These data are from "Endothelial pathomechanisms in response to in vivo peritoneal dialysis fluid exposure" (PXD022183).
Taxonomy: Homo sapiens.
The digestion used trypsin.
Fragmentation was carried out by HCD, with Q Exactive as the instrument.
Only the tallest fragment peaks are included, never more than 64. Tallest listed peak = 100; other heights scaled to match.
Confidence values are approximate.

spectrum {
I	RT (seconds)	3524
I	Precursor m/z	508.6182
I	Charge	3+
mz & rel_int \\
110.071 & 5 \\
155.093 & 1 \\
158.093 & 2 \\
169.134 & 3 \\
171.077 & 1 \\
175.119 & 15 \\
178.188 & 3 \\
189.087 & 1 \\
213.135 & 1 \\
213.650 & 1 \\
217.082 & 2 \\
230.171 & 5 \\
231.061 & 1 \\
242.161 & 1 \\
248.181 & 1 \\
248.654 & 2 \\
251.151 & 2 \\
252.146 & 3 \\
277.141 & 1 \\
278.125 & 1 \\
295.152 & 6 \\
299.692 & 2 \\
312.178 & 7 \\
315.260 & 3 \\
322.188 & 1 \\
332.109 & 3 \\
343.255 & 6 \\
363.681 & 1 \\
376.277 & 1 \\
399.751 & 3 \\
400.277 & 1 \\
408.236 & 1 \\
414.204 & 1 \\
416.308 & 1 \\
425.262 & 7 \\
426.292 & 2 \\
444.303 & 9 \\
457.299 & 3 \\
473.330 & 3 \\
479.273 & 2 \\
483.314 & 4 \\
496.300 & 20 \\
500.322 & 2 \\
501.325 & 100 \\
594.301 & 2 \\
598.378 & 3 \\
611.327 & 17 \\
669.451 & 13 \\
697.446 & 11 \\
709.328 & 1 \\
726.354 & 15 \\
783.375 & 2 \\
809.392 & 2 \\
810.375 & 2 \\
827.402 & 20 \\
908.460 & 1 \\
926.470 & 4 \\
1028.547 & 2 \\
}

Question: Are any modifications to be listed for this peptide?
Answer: Yes, it bears a TMT 6/10/11-plex tag on the N-terminus.

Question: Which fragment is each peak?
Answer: b3 at 501.325; y4 at 496.300; y7 at 827.402; y5 at 611.327; y6 at 726.354; y1 at 175.119; a5 at 669.451; b5 at 697.446; b2 at 444.303; y2 at 312.178; y3 at 425.262; b1 at 343.255; y2-NH3 at 295.152; H immonium at 110.071; cleaved tag at 230.171; b3-H2O at 483.314; y8 at 926.470; int TDD at 332.109; a1 at 315.260; b4 at 598.378; a3 at 473.330; y7-H2O at 809.392; y5-NH3 at 594.301; int TD at 217.082; y4-NH3 at 479.273; y7-NH3 at 810.375; b2-H2O at 426.292; b8 at 1028.547; y1-NH3 at 158.093; int LH at 251.151; y4++ at 248.654; y3-NH3 at 408.236; a2 at 416.308; int DD at 231.061; int TD-CO at 189.087; int ALH at 322.188; y8-H2O at 908.460; y6-NH3 at 709.328; y7++ at 414.204; y3++ at 213.135; y6++ at 363.681

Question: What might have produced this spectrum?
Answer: [TMT6plex]-LTGPVTDDALHR
Est. probability: 99%

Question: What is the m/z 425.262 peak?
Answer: m/z 425.262 is assigned as y3, that is, the last 3 residues (LHR), charge 1+.

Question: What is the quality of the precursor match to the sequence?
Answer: The computed m/z is 508.6175; the error is therefore +1.4 ppm.

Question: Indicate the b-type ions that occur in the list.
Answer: b1, b2, b3, b4, b5 and b8.

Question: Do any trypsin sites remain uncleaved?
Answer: No missed cleavages.